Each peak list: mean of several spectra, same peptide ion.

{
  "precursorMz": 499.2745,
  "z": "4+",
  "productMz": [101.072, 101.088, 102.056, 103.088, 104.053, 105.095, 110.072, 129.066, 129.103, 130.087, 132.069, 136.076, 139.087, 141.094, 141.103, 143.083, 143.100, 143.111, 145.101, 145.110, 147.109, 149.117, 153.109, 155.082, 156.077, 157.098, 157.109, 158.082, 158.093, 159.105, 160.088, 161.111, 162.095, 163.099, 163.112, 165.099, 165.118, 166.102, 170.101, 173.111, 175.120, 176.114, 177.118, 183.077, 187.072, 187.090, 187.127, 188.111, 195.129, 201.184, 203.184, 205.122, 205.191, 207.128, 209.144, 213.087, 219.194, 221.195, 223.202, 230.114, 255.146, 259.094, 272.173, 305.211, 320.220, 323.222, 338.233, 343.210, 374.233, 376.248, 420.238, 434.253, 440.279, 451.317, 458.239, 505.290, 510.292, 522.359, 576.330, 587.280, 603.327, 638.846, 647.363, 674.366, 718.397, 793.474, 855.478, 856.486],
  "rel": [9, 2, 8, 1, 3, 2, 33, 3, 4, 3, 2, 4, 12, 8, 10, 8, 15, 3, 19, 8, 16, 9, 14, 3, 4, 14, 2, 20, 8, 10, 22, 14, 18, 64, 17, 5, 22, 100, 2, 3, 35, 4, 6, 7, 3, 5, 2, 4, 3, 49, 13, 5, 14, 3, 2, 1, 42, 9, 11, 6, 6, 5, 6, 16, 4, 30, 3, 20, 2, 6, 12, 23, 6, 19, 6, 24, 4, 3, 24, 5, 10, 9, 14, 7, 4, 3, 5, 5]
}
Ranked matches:
- (itraq8)-EAAAAAGEK(itraq8)EDAPR - confident, 99%
Modifications: an iTRAQ 8-plex tag on the N-terminus and an iTRAQ 8-plex tag on K9
Chemical formula: C70[13C]14H140N24[15N]2O29
Intensity explained: 22%
Bonds covered: 12 of 13
Order not shown by the fragments: G7-E8
Fragment assignments: 102.056 = imm. E, 157.109 = y_1-H2O, 158.093 = y_1-NH3, 175.120 = y_1, 255.146 = y_2-NH3, 272.173 = y_2, 305.211 = intact tag, 343.210 = y_3, 434.253 = b_1, 458.239 = y_4, 505.290 = b_2, 510.292 = y_6(2+), 576.330 = b_3, 587.280 = y_5, 603.327 = y_8(2+), 638.846 = y_9(2+), 647.363 = b_4, 674.366 = y_10(2+), 718.397 = b_5

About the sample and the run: The material is from Escherichia coli. Fragmented using HCD.